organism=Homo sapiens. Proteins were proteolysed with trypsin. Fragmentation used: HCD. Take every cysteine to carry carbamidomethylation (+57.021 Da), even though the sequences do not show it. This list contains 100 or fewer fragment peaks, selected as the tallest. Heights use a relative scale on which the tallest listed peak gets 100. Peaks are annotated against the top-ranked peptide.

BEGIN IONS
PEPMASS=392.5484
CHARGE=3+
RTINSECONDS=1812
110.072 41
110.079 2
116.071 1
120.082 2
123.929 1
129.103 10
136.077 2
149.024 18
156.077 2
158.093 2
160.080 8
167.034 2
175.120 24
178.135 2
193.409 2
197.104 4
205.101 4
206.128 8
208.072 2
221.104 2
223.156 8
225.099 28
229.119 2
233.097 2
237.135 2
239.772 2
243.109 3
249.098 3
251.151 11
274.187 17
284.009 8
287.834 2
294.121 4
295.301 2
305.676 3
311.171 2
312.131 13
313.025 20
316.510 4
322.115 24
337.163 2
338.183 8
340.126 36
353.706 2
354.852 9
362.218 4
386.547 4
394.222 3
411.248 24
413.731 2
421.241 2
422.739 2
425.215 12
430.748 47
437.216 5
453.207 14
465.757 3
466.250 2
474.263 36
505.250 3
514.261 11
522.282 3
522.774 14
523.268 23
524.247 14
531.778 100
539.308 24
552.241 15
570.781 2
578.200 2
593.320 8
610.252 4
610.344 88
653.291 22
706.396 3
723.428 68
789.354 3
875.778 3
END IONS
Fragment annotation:
* 175.12 = y1
* 274.19 = y2
* 411.25 = y3
* 206.13 = y3++
* 539.31 = y4
* 610.34 = y5
* 305.68 = y5++
* 723.43 = y6
* 362.22 = y6++
* 430.75 = y7++
* 474.26 = y8++
* 316.51 = y8+++
* 531.78 = y9++
* 354.85 = y9+++
* 229.12 = b2
* 453.21 = b4
* 158.09 = y1-NH3
* 394.22 = y3-NH3
* 522.28 = y4-NH3
* 593.32 = y5-NH3
* 706.40 = y6-NH3
* 353.71 = y6-NH3++
* 522.77 = y9-H2O++
* 523.27 = y9-NH3++
* 425.22 = a4
* 386.55 = precursor-H2O+++
* 197.10 = SH-CO internal
* 223.16 = HL-CO internal
* 225.10 = SH internal
* 237.14 = HV internal
* 251.15 = HL internal
* 322.12 = N[+0.9840]SH-H2O internal
* 337.16 = AQH internal
* 338.18 = SHL internal
* 340.13 = N[+0.9840]SH internal
* 110.07 = imm. H
Match: LN[+0.9840]SHLAQHVR, very strong, 99%
Mods: deamidation on N2 | Calculated mass: 1174.6207 Da | Precursor error: +2.3 ppm | Explained intensity: 77% | Organism: Homo sapiens